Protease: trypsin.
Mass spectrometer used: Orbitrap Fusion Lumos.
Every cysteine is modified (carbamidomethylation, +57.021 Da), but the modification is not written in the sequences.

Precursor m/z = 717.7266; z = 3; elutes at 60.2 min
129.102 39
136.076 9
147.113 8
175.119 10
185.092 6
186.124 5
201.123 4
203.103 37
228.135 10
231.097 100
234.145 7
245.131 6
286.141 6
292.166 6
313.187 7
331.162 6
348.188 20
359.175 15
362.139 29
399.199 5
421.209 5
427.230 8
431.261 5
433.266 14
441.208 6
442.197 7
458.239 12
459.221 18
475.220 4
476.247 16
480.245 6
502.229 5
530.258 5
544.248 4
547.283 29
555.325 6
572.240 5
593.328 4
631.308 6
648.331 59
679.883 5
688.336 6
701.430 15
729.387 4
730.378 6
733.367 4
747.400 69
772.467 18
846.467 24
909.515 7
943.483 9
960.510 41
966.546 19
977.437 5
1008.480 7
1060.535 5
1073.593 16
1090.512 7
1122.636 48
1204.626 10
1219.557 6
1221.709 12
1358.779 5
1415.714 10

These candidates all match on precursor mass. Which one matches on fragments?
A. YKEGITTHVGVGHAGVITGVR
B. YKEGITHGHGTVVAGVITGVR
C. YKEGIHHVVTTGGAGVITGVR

Best fit: A

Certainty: very strong, 99%
Ion assignments: 175.12 (y1) | 701.43 (y7) | 772.47 (y8) | 909.52 (y9) | 966.55 (y10) | 1122.64 (y12) | 1221.71 (y13) | 1358.78 (y14) | 679.88 (y14++) | 292.17 (b2) | 421.21 (b3) | 136.08 (Y immonium)